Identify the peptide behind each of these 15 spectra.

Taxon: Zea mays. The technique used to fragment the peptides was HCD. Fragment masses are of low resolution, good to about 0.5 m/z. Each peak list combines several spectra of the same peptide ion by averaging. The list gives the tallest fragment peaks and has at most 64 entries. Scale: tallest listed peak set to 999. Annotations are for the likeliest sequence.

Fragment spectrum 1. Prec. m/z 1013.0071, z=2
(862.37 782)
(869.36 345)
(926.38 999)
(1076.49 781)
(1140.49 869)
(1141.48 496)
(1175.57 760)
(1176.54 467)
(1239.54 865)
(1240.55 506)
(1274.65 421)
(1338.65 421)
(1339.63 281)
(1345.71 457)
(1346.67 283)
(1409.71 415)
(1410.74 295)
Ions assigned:
869.36 → y7
926.38 → y8 +G
1140.49 → y10 +TL
1239.54 → y11 +V
1338.65 → y12 +V
1409.71 → y13 +A
1141.48 → y10 isotope
1240.55 → y11 isotope
1339.63 → y12 isotope
1410.74 → y13 isotope
Peptide: GETQSLAVVTLGGYQM(ox)AQR, 90%
PTMs: oxidation on M16
Bond coverage: 6 of 18

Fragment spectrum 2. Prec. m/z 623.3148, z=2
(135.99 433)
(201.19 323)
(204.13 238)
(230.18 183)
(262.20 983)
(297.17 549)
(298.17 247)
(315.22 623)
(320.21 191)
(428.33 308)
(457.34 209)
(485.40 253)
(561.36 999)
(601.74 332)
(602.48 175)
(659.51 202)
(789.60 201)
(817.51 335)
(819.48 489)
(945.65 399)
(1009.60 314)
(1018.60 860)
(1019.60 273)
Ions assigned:
262.20 → y2 +SR
561.36 → y5 +SPD
1018.60 → y9
315.22 → b3 +INS
428.33 → b4 +L
297.17 → b3-18
457.34 → y4-17 or y8-18^2+
1019.60 → y9 isotope
Peptide: INSLAWSPDSR, 99%
PTMs: none
Bond coverage: 5 of 10

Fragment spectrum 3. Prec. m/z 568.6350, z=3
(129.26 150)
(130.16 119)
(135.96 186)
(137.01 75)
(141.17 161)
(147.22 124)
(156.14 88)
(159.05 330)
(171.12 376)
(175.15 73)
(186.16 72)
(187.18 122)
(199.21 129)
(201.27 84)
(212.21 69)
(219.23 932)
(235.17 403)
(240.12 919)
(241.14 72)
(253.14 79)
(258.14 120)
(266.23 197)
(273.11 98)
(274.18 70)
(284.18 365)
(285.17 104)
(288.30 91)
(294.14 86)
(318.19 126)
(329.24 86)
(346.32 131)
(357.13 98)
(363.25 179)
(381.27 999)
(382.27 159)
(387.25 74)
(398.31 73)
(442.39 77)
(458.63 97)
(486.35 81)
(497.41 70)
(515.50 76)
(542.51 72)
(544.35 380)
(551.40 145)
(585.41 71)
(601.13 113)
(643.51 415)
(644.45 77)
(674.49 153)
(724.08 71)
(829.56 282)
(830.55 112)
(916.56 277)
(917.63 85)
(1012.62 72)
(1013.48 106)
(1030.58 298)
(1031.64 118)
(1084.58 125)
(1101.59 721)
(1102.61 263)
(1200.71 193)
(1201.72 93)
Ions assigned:
147.22 → y1 +K
284.18 → y2 +H
381.27 → y3 +P
544.35 → y4 +Y
643.51 → y5 +V
829.56 → y6 +W
916.56 → y7 +S
458.63 → y7^2+
1030.58 → y8 +N
1101.59 → y9 +A
551.40 → y9^2+
1200.71 → y10 +V
601.13 → y10^2+
724.08 → y12^2+ +VF
258.14 → b3 +GTV
357.13 → b4 +V
129.26 → y1-18
266.23 → y2-18
363.25 → y3-18
1012.62 → y8-18
1084.58 → y9-17
542.51 → y9-18^2+
141.17 → b2-18
240.12 → b3-18
486.35 → b5-18
585.41 → b6-18
674.49 → b7 or y11^2+
382.27 → y3 isotope
644.45 → y5 isotope
830.55 → y6 isotope
917.63 → y7 isotope
1031.64 → y8 isotope
1102.61 → y9 isotope
1201.72 → y10 isotope
Peptide: GTVVFVANSWVYPHK, 99%
PTMs: none
Bond coverage: 12 of 14

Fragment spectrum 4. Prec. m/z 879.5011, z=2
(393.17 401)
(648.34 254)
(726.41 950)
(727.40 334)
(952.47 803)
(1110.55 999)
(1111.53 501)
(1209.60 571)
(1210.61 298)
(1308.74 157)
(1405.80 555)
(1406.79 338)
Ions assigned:
726.41 → y6
952.47 → y8 +PE
1110.55 → y10 +GT
1209.60 → y11 +V
1308.74 → y12 +V
1405.80 → y13 +P
648.34 → b7
727.40 → y6 isotope
1111.53 → y10 isotope
1210.61 → y11 isotope
1406.79 → y13 isotope
Peptide: LAAPPVVGTPEPPLPFR, 90%
PTMs: none
Bond coverage: 6 of 16

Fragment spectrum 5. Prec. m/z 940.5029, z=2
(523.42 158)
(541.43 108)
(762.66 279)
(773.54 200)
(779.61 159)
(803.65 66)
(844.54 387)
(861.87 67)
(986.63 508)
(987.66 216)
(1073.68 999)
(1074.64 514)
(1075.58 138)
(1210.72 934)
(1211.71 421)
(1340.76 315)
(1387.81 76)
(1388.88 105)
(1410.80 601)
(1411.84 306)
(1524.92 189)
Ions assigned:
773.54 → y8
844.54 → y9 +A
986.63 → y11 +AA
1073.68 → y12 +S
1210.72 → y13 +H
1410.80 → y15 +AE
762.66 → y16^2+ +L
861.87 → y18^2+ +VV
541.43 → b6
523.42 → b6-18
779.61 → a8
987.66 → y11 isotope
1074.64 → y12 isotope
1211.71 → y13 isotope
1411.84 → y15 isotope
Peptide: GTVVLAEHSAAATNAGAIAR, 90%
PTMs: none
Bond coverage: 9 of 19

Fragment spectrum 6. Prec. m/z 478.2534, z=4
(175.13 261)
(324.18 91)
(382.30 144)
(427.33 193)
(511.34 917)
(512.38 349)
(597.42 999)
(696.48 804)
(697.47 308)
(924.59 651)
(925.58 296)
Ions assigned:
175.13 → y1 +R
597.42 → y4 +HWV
696.48 → y5 +V
924.59 → y7 +DI
382.30 → b4
511.34 → b5 +E
697.47 → y5 isotope
925.58 → y7 isotope
Peptide: KPVGEFGDGVDIVHWVR, 90%
PTMs: none
Bond coverage: 6 of 16

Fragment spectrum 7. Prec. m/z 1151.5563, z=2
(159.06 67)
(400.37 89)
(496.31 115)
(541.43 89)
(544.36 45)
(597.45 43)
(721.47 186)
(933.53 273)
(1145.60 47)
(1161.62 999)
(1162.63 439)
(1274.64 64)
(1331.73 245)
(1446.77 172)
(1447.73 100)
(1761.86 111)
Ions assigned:
721.47 → y6
933.53 → y8 +PD
1161.62 → y10 +PM
1274.64 → y11 +L
1331.73 → y12 +G
1446.77 → y13 +D
1761.86 → y16 +SDI
541.43 → b6
400.37 → a5
1162.63 → y10 isotope
1447.73 → y13 isotope
Peptide: GAIDAISDIDGLPMPDMSSIQR, 90%
PTMs: none
Bond coverage: 7 of 21

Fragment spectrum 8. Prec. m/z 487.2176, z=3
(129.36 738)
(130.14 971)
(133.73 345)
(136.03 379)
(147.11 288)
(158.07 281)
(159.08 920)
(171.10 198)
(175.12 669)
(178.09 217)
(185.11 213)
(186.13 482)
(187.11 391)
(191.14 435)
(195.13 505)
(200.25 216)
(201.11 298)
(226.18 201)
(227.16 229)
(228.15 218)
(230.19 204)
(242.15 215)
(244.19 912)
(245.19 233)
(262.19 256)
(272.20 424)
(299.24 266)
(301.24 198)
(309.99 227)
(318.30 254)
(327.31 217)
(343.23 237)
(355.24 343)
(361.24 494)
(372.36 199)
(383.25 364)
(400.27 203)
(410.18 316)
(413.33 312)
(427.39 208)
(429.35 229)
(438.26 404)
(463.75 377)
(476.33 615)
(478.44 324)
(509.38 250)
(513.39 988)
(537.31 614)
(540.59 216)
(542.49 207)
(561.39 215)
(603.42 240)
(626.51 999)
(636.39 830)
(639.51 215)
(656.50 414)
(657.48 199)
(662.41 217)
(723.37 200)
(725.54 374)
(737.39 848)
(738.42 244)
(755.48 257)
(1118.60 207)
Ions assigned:
175.12 → y1 +R
262.19 → y2 +S
361.24 → y3 +V
476.33 → y4 +D
636.39 → y5 +C(cam)
737.39 → y6 +T
195.13 → b2 +GH
438.26 → b5 +N(deam)GA
537.31 → b6 +V
723.37 → b7 +W
158.07 → y1-17
343.23 → y3-18
159.08 → imm(W)
738.42 → y6 isotope
Peptide: GHN(deam)GAVWTC(cam)DVSR, 99%
PTMs: deamidation on N3 and carbamidomethylation on C9
Bond coverage: 9 of 12

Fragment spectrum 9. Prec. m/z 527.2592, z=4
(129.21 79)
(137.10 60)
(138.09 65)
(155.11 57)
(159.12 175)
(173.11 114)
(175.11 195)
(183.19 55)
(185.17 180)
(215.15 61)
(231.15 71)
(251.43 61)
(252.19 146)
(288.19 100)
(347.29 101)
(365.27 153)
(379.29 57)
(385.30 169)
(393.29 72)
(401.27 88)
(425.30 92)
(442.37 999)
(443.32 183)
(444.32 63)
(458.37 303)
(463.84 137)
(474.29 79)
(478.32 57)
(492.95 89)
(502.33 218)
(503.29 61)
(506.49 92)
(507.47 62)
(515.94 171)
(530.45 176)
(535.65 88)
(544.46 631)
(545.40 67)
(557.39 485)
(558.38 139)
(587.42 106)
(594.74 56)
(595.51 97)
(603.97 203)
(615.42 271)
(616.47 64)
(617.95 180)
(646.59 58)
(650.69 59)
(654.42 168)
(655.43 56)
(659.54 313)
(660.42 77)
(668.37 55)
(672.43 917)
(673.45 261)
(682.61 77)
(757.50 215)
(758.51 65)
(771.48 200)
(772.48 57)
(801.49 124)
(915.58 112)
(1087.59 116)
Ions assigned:
175.11 → y1 +R
288.19 → y2 +L
385.30 → y3 +P
442.37 → y4 +G
557.39 → y5 +D
672.43 → y6 +D
771.48 → y7 +V
252.19 → b2 +HN
365.27 → b3 +I
183.19 → b3^2+
502.33 → b4 +H
615.42 → b5 +L
801.49 → b6 +W
401.27 → b6^2+
915.58 → b7 +N
458.37 → b7^2+
515.94 → b8^2+ +N(deam)
1087.59 → b9 +G
544.46 → b9^2+
617.95 → b10^2+ +F
668.37 → b11^2+ +T
425.30 → y4-17
654.42 → y6-18
347.29 → b3-18
659.54 → b11-18^2+
474.29 → a4
587.42 → a5 or y11-18^2+
159.12 → imm(W)
443.32 → y4 isotope
503.29 → b4 isotope
558.38 → y5 isotope
616.47 → b5 isotope
673.45 → y6 isotope
772.48 → y7 isotope
Peptide: HNIHLWNN(deam)GFTVDDGPLR, 90%; HNIHLWN(deam)NGFTVDDGPLR, 5%
The doubt is over which residue is modified.
PTMs: deamidation on N8
Bond coverage: 16 of 17

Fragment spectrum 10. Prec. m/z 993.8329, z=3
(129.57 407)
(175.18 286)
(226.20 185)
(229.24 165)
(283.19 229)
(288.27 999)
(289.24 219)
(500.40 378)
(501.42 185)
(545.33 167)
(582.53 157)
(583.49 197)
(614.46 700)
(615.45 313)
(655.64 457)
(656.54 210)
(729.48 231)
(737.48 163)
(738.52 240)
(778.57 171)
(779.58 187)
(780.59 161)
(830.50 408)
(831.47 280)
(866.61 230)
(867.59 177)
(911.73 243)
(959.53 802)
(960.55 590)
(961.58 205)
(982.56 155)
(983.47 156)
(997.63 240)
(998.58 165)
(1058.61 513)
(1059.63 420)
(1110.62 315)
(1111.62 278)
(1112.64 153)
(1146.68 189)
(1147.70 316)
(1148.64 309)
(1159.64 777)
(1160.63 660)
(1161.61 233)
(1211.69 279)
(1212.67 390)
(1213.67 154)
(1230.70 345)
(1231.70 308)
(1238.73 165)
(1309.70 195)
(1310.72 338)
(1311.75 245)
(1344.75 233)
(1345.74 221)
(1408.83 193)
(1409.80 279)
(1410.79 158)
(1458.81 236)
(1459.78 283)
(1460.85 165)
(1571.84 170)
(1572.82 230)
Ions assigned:
175.18 → y1 +R
288.27 → y2 +L
500.40 → y4 +PD
614.46 → y5 +N
729.48 → y6 +D
830.50 → y7 +T
959.53 → y8 +E
1058.61 → y9 +V
1159.64 → y10 +T
1230.70 → y11 +A
1344.75 → y12 +N
1458.81 → y13 +N
1571.84 → y14 +L
226.20 → b2 +KP
738.52 → b7
997.63 → b9 +QM
1110.62 → b10 +I
1238.73 → b11 +Q
1309.70 → b12 +A
655.64 → b12^2+
1408.83 → b13 +V
1212.67 → y11-18
866.61 → b8 or b16-18^2+
615.45 → y5 isotope
831.47 → y7 isotope
960.55 → y8 isotope
998.58 → b9 isotope
1059.63 → y9 isotope
1111.62 → b10 isotope
1160.63 → y10 isotope
1231.70 → y11 isotope
1345.74 → y12 isotope
Peptide: KPTEGPQQMIQAVLNNATVETDNPDLR, 99%
PTMs: none
Bond coverage: 19 of 26

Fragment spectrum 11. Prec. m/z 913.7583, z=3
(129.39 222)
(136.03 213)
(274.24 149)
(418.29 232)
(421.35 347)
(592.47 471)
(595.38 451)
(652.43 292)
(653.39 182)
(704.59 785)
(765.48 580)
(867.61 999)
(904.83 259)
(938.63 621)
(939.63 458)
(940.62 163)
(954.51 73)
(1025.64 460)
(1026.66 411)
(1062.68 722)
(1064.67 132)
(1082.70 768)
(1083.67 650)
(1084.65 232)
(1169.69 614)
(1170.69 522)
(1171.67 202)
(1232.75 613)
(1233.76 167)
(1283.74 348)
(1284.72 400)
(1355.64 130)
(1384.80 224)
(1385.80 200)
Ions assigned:
274.24 → y2 +VR
421.35 → y3 +F
704.59 → y6 +LGL
867.61 → y7 +Y
938.63 → y8 +A
1025.64 → y9 +S
1082.70 → y10 +G
1169.69 → y11 +S
1283.74 → y12 +N
1384.80 → y13 +T
904.83 → y18^2+
418.29 → b5
1284.72 → b14
1355.64 → b15 +A
1064.67 → y10-18
136.03 → imm(Y)
939.63 → y8 isotope
1083.67 → y10 isotope
1170.69 → y11 isotope
1385.80 → y13 isotope
Peptide: GEGSSGQDVDHSAGATNSGSAYLGLFVR, 90%
PTMs: none
Bond coverage: 13 of 27

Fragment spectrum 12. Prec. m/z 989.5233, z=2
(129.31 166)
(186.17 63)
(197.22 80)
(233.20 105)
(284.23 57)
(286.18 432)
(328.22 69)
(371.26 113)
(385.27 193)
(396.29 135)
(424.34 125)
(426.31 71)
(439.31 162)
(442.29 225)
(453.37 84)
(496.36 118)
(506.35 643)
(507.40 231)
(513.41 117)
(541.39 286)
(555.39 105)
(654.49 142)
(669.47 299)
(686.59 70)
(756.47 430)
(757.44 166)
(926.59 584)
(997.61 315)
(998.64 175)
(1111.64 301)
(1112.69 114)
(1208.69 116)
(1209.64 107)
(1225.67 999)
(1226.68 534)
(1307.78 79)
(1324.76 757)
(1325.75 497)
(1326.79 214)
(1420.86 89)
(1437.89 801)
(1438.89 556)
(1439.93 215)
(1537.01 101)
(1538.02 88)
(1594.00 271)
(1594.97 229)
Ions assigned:
506.35 → y4
669.47 → y5 +Y
756.47 → y6 +S
926.59 → y8 +GL
997.61 → y9 +A
1111.64 → y10 +N
1225.67 → y11 +N
1324.76 → y12 +V
1437.89 → y13 +L
1537.01 → y14 +V
1594.00 → y15 +G
286.18 → b3 +GLD
385.27 → b4 +V
442.29 → b5 +G
541.39 → b6 +V
654.49 → b7 +L
1208.69 → y11-17
1307.78 → y12-17
1420.86 → y13-17
424.34 → b5-18
513.41 → a6
507.40 → y4 isotope
757.44 → y6 isotope
998.64 → y9 isotope
1112.69 → y10 isotope
1209.64 → y11-17 isotope
1226.68 → y11 isotope
1325.75 → y12 isotope
1438.89 → y13 isotope
1538.02 → y14 isotope
1594.97 → y15 isotope
Peptide: GLDVGVLVNNAGLSYPYAR, 99%
PTMs: none
Bond coverage: 12 of 18

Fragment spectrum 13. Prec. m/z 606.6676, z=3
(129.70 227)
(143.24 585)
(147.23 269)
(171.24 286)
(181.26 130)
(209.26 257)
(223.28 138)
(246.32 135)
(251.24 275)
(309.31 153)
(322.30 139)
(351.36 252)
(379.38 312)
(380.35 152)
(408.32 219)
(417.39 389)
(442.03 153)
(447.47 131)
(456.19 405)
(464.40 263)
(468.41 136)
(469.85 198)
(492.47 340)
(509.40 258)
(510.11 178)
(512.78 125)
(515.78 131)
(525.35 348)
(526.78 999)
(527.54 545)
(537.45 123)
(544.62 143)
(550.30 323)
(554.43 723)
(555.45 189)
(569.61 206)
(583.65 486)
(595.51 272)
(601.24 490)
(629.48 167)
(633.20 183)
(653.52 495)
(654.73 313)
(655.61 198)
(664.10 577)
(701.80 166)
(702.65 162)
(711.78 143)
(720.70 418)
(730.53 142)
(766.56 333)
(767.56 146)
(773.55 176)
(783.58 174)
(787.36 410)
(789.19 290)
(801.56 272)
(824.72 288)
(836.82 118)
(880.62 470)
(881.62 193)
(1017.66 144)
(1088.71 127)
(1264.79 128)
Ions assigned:
147.23 → y1 +K
246.32 → y2 +V
417.39 → y4 +GN
209.26 → y4^2+
554.43 → y5 +H
653.52 → y6 +V
766.56 → y7 +L
880.62 → y8 +N
1017.66 → y9 +H
509.40 → y9^2+
1088.71 → y10 +A
595.51 → y11^2+ +T
664.10 → y12^2+ +H
720.70 → y13^2+ +L
789.19 → y14^2+ +H
824.72 → y15^2+ +A
550.30 → y15^3+
171.24 → b2 +GL
379.38 → b4 +AH
492.47 → b5 +L
629.48 → b6 +H
730.53 → b7 +T
801.56 → b8 +A
469.85 → b9^2+ +H
583.65 → b11^2+ +NL
1264.79 → b12 +V
633.20 → b12^2+
701.80 → b13^2+ +H
787.36 → b15^2+ +GN
525.35 → b15^3+
836.82 → b16^2+ +V
783.58 → b8-18
143.24 → a2
351.36 → a4
464.40 → a5
526.78 → b10^2+ or y14^3+
555.45 → y5 isotope
767.56 → y7 isotope
881.62 → y8 isotope
Peptide: GLAHLHTAHNLVHGNVK, 99%
PTMs: none
Bond coverage: 14 of 16

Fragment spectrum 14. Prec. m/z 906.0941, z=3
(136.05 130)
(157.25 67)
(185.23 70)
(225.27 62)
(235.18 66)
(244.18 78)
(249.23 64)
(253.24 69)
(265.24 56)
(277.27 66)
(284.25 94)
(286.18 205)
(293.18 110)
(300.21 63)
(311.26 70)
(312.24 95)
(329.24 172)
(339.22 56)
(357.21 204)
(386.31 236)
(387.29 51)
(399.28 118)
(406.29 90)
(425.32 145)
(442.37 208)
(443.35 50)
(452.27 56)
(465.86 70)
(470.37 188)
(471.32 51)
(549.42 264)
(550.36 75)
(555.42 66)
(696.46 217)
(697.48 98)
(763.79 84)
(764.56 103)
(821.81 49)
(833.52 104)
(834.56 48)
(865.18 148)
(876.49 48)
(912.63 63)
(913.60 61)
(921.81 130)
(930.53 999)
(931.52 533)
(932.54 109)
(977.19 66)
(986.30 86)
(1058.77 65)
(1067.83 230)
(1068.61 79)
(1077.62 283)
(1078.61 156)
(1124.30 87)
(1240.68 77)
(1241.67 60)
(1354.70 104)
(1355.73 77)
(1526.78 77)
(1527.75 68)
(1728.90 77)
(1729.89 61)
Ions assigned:
329.24 → y3 +PGR
386.31 → y4 +G
549.42 → y5 +Y
696.46 → y6 +F
833.52 → y7 +H
930.53 → y8 +P
465.86 → y8^2+
1077.62 → y9 +F
1240.68 → y10 +Y
1354.70 → y11 +N
1526.78 → y13 +GD
763.79 → y13^2+
1728.90 → y15 +SD
865.18 → y15^2+
921.81 → y16^2+ +L
986.30 → y17^2+ +E
1067.83 → y18^2+ +Y
1124.30 → y19^2+ +I
185.23 → b2 +LA
300.21 → b3 +D
357.21 → b4 +G
470.37 → b5 +L
311.26 → y3-18
312.24 → y3-17
977.19 → y17-18^2+
339.22 → b4-18
452.27 → b5-18
442.37 → a5
555.42 → a6
136.05 → imm(Y)
387.29 → y4 isotope
471.32 → b5 isotope
550.36 → y5 isotope
697.48 → y6 isotope
834.56 → y7 isotope
931.52 → y8 isotope
1078.61 → y9 isotope
1241.67 → y10 isotope
1355.73 → y11 isotope
1527.75 → y13 isotope
1729.89 → y15 isotope
Peptide: LADGLIYELSDGDNYFPHFYGPGR, 99%
PTMs: none
Bond coverage: 18 of 23

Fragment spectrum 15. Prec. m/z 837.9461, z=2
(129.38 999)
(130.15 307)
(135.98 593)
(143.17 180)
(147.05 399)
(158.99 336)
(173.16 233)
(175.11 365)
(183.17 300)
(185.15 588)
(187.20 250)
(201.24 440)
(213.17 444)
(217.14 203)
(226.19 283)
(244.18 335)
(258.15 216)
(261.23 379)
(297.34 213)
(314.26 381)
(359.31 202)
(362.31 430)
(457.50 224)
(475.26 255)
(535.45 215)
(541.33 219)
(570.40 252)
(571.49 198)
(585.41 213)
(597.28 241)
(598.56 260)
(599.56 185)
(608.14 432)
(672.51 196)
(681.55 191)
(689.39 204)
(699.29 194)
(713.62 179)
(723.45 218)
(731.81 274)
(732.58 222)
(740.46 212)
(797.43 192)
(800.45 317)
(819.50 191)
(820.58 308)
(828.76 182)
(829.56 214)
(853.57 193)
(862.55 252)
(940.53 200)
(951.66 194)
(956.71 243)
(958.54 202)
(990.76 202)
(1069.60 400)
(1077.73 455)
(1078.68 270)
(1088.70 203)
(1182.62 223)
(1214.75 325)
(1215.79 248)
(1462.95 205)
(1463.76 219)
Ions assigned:
147.05 → y1 +K
261.23 → y2 +N
362.31 → y3 +T
475.26 → y4 +L
689.39 → y6 +TL
990.76 → y8 +DW
1077.73 → y9 +S
1214.75 → y10 +H
608.14 → y10^2+
681.55 → y11^2+ +F
1462.95 → y12 +T
213.17 → b2 +IV
314.26 → b3 +T
598.56 → b5 +FH
800.45 → b7 +SD
1069.60 → b9-18
1182.62 → b10-18
185.15 → a2
958.54 → a8
570.40 → a5 or y5-18
672.51 → y6-17 or y11-18^2+
158.99 → imm(W)
1078.68 → y9 isotope
1215.79 → y10 isotope
1463.76 → y12 isotope
Peptide: IVTFHSDWTLLTNK, 99%
PTMs: none
Bond coverage: 11 of 13